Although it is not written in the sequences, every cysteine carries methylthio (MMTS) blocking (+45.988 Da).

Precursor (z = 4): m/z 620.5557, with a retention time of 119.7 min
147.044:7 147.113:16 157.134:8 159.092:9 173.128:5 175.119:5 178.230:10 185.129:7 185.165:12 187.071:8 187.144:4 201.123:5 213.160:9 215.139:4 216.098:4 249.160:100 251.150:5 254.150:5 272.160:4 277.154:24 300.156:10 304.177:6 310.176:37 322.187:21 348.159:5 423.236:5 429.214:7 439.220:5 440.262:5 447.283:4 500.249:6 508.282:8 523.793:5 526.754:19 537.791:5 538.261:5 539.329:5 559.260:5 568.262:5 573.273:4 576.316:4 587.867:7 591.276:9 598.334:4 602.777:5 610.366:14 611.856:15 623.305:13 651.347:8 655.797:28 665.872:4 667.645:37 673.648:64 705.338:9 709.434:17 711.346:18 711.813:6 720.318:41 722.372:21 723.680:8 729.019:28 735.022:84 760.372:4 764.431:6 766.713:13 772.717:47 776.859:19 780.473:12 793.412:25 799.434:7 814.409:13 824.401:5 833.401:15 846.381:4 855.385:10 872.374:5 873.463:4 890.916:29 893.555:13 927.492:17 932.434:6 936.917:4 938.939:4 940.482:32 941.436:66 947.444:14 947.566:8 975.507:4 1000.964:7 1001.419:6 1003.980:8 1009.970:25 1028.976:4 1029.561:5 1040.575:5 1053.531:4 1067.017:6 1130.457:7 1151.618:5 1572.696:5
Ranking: {"YLALHTDLLEEEARQEEEYK": "near certain, 99%"}
Chemical formula: C109H167N27O39
Theoretical neutral mass: 2478.1914 Da
Precursor error: +0.9 ppm
Bonds covered: 16 of 19
Protein: Splicing factor, suppressor of white-apricot homolog (Sfswap, Q3USH5)
Position in protein: 115-134
Neutral mass: 2478.194 Da
Order taken from the database: A13-E16
Ions assigned: a2 (249.160), y18^3+ (735.022), y15^2+ (941.436), y16^3+ (673.648), y19^3+ (772.717), y11^2+ (720.318), y2 (310.176), y14^2+ (890.916), y10^2+ (655.797), y16^2+ (1009.970), b2 (277.154), internal-ALH (322.187), y12^2+ (776.859), y8^2+ (526.754), y17^3+ (711.346), b8 (927.492), y1 (147.113), y13^2+ (833.401), b7 (814.409), y9^2+ (591.276), internal-LA-CO (157.134), y16-H2O^2+ (1000.964), internal-LA (185.129), y15-H2O^2+ (932.434), internal-ALHT (423.236), internal-LH (251.150), y3 (439.220), y4 (568.262), b10-H2O (1151.618), b9 (1040.575), y13-H2O^2+ (824.401), b5 (598.334)

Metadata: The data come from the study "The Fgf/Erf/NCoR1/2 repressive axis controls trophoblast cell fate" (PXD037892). organism=Mus musculus. Recorded for this sample: strain: TSGFP trophoblast stem cell line; material: trophoblast stem cells; genotype: Tbl1x-3xFlag overexpression; treatment: PD0325901; dose: 3 µM; extract: anti-FLAG co-immunoprecipitation of nuclear extract, on-bead digest; method: Orbitrap Fusion Lumos. The digest was prepared with trypsin. Dissociation method: HCD.